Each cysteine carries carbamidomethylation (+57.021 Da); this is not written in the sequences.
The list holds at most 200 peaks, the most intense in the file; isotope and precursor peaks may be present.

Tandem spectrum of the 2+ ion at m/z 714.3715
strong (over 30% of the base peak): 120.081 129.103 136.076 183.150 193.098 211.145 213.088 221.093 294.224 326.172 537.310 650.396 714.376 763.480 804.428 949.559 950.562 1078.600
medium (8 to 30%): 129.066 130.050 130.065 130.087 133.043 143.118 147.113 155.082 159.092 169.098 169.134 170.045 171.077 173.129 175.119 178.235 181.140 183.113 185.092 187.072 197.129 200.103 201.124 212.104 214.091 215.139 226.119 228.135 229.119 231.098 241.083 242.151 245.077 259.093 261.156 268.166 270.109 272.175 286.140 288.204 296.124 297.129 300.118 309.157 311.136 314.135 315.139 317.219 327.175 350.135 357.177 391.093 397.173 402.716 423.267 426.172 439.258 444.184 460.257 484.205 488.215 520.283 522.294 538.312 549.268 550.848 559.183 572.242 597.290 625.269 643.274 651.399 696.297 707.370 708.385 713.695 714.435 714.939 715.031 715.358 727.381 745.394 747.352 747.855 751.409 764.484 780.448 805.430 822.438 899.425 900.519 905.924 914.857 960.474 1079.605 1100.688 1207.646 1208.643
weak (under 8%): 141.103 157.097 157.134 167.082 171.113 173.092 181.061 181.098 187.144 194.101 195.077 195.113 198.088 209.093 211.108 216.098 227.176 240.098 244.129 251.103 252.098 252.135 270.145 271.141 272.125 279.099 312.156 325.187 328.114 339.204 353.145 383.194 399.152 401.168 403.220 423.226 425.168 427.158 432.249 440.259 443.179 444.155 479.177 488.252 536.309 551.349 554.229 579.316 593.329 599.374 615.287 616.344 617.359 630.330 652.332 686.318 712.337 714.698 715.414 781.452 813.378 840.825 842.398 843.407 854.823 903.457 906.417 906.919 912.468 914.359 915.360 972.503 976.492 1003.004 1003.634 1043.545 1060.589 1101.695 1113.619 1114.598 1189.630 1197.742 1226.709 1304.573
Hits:
#1 GYEEWLLNEIR(+6) (firm)
Monoisotopic mass: 1426.7188 Da
Mass error: +6.7 ppm
Bond coverage: 9 of 10
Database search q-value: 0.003
Neutral mass: 1426.728 Da
Stretches of unproven order: G1-Y2
Matched peaks:
136.076 imm. Y
159.092 imm. W
181.140 y(1)
193.098 a(2)
194.101 a(2) M+1
221.093 b(2)
294.224 y(2)
350.135 b(3)
357.177 int. LNE
423.267 y(3)
479.177 b(4)
520.283 y(4)-NH3
537.310 y(4)
538.312 y(4) M+1
650.396 y(5)
651.399 y(5) M+1
763.480 y(6)
764.484 y(6) M+1
949.559 y(7)
950.562 y(7) M+1
1060.589 y(8)-H2O
1078.600 y(8)
1079.605 y(8) M+1
1189.630 y(9)-H2O
1207.646 y(9)
1208.643 y(9) M+1

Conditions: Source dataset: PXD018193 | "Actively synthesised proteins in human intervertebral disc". Sample source (organism): Homo sapiens. The sample: material: annulus fibrosus; clinical group: adolescent idiopathic scoliosis (young, non-degenerated); treatment: ex vivo explant culture with heavy arginine and lysine in hypoxia (1% oxygen); time: 7 days; medium: arginine- and lysine-free alpha-MEM with 10% dialysed FBS, Arg6 and Lys4. The proteins were cleaved with trypsin. Fragment spectra were generated by HCD and measured on Orbitrap Fusion Lumos.